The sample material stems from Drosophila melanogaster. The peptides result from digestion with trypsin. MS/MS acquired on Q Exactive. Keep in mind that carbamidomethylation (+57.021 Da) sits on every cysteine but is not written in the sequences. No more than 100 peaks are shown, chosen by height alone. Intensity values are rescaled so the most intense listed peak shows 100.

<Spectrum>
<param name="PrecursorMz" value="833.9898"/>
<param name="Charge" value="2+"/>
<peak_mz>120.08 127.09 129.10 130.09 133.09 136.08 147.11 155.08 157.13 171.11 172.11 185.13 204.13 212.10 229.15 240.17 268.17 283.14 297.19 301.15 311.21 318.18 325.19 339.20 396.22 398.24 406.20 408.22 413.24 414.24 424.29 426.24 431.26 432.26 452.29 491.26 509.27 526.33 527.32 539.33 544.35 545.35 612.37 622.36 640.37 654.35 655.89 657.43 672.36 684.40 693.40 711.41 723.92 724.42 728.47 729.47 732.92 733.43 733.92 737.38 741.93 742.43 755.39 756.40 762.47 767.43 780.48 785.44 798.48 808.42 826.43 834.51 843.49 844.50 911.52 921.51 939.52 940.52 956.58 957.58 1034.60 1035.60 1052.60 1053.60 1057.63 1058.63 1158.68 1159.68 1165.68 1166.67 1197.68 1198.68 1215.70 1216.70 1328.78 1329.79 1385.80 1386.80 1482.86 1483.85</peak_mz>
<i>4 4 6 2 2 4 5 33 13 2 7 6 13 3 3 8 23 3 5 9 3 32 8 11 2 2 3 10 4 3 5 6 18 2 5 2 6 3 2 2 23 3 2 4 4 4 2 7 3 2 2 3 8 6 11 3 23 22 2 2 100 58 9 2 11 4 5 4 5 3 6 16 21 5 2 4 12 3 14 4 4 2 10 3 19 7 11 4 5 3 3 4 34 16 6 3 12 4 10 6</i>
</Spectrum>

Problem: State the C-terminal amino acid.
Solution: That is lysine (K).

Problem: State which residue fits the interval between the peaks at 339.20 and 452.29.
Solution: They sit 113.09 apart, and that matches leucine or isoleucine (L/I) (residue mass 113.08).

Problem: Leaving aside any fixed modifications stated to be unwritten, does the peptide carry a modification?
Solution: No, none to report.

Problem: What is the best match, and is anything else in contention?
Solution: ALPGLGTTIDAILINGK (prob. 0.99)

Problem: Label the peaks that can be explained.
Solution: y15 2+ at 741.93, y15 2+ 13C at 742.43, y12 at 1215.70, int(PG) at 155.08, y3 at 318.18, y15-H2O 2+ at 732.92, y5 at 544.35, int(LPG) at 268.17, y15-H2O 2+ 13C at 733.43, y8 at 843.49, y10 at 1057.63, y4 at 431.26, y12 13C at 1216.70, y9 at 956.58, y2 at 204.13, a2 at 157.13, b10 at 939.52, y14 at 1385.80, b4 at 339.20, y11 at 1158.68, y7 at 728.47, y15 at 1482.86, y3-NH3 at 301.15, int(PGLG) at 325.19, y10 13C at 1058.63, y6 at 657.43, int(PGLGT) at 426.24, y1-H2O at 129.10, b2 at 185.13, y13 at 1328.78, y15 13C at 1483.85, y8 13C at 844.50, a5 at 424.29, y1 at 147.11, b5 at 452.29, y11 13C at 1159.68, b10-H2O at 921.51, y14 13C at 1386.80, y9 13C at 957.58, y8-H2O 2+ at 413.24, y12-NH3 at 1198.68, int(PG-CO) at 127.09, b10 13C at 940.52, y13 13C at 1329.79, y12-H2O at 1197.68, y4-NH3 at 414.24, y5 13C at 545.35, y7 13C at 729.47, b8 at 711.41, a4 at 311.21, int(LING) at 398.24, y5-NH3 at 527.32, y15-H2O 2+ 13C2 at 733.92, y14-H2O 2+ at 684.40, a10 at 911.52, y13-H2O 2+ at 655.89, y1-NH3 at 130.09, y4 13C at 432.26, int(GL) at 171.11

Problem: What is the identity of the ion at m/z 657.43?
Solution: m/z 657.43 is y6: the last 6 residues (ILINGK), charge 1+.